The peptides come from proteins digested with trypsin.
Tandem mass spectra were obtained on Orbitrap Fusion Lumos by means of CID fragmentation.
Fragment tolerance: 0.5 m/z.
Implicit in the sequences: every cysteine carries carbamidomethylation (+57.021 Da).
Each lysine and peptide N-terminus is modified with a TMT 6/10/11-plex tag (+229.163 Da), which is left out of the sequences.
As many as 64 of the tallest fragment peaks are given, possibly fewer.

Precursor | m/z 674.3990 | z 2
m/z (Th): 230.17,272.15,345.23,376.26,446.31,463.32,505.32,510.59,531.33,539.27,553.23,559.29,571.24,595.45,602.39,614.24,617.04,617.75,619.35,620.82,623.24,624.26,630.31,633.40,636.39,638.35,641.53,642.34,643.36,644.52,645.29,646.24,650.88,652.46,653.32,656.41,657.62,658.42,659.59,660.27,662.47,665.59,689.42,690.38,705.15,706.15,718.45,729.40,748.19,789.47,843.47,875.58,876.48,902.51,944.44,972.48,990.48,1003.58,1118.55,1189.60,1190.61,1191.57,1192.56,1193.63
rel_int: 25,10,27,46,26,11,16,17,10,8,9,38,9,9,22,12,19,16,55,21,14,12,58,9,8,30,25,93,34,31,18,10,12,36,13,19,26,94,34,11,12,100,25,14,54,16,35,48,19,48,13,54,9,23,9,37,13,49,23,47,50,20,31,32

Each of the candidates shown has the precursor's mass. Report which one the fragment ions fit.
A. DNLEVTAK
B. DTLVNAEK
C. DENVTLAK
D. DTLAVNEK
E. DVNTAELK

DTLAVNEK, labeled D. b and y ions with a match: 4 for A, 12 for B, 4 for C, 14 for D and 6 for E.

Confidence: 99%
Annotation: 345.23 is b1 | 376.26 is y1 | 446.31 is b2 | 505.32 is y2 | 531.33 is a3 | 559.29 is b3 | 602.39 is a4 or y3-NH3 | 619.35 is y3 | 630.31 is b4 | 665.59 is p-H2O++ | 718.45 is y4 | 729.40 is b5 | 789.47 is y5 | 843.47 is b6 | 902.51 is y6 | 972.48 is b7 | 1003.58 is y7